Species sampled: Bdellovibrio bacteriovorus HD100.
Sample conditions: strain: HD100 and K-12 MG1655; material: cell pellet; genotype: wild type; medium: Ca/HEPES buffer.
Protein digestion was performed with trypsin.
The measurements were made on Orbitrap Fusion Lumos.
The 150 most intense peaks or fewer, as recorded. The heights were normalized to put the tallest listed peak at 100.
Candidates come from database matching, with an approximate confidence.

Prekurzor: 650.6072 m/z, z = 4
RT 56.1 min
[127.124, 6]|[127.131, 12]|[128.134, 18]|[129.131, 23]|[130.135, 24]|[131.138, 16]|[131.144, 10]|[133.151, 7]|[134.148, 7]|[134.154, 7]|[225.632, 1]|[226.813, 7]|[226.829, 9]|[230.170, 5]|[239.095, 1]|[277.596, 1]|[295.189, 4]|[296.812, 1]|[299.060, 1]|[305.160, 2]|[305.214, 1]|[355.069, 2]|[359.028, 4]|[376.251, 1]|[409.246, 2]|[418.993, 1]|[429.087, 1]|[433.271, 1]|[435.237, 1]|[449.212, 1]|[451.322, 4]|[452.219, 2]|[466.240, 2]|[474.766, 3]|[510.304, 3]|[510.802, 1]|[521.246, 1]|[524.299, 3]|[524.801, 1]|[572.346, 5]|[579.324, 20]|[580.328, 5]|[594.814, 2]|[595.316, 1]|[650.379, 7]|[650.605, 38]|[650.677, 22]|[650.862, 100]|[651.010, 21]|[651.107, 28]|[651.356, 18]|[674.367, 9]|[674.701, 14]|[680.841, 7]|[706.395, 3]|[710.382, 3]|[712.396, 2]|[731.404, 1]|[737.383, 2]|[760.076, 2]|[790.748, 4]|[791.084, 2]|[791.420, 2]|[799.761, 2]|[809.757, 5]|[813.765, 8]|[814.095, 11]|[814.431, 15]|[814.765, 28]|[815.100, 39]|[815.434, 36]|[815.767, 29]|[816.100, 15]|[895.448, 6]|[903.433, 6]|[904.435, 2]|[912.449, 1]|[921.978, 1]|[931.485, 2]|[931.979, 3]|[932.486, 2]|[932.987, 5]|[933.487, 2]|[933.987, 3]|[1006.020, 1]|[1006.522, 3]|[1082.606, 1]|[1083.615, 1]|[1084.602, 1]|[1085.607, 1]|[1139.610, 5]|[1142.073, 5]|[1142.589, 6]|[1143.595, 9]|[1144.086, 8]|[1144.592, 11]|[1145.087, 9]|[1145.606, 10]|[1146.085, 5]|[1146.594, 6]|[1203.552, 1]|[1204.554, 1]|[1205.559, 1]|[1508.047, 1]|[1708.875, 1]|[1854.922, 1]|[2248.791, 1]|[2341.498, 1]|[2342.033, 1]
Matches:
* (tmtpro)-AGRPATNSEGDLK(tmtpro)DIGSFR (confidence 99%)
Elemental formula: C99[13C]14H185N29[15N]4O36; Matched intensity: 49%; Backbone bonds with an ion: 10 of 18; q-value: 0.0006; Protein match: Membrane-bound lytic murein transglycosylase D (mltD, Q6MNV5); Position in protein: 26-44
Assigned peaks: 127.124 (tag reporter) | 127.131 (tag reporter) | 128.134 (tag reporter) | 129.131 (tag reporter) | 130.135 (tag reporter) | 131.138 (tag reporter) | 131.144 (tag reporter) | 133.151 (tag reporter) | 134.148 (tag reporter) | 134.154 (tag reporter) | 295.189 (b3(2+)) | 305.160 (y2-17) | 305.214 (whole tag) | 376.251 (b1) | 433.271 (b2) | 449.212 (y4-17) | 466.240 (y4) | 572.346 (b3-17) | 579.324 (y5) | 580.328 (y5 iso1) | 594.814 (b9(2+)) | 595.316 (b9(2+) iso1) | 650.605 (prec(4+)) | 650.862 (prec(4+) iso1) | 651.107 (prec(4+) iso2) | 651.356 (prec(4+) iso3) | 674.367 (b14(3+)) | 674.701 (b14(3+) iso1) | 680.841 (b11(2+)) | 706.395 (y10(2+)) | 737.383 (b12(2+)) | 760.076 (b17(3+)) | 921.978 (y14(2+)) | 1006.020 (y16(2+)) | 1139.610 (b17(2+))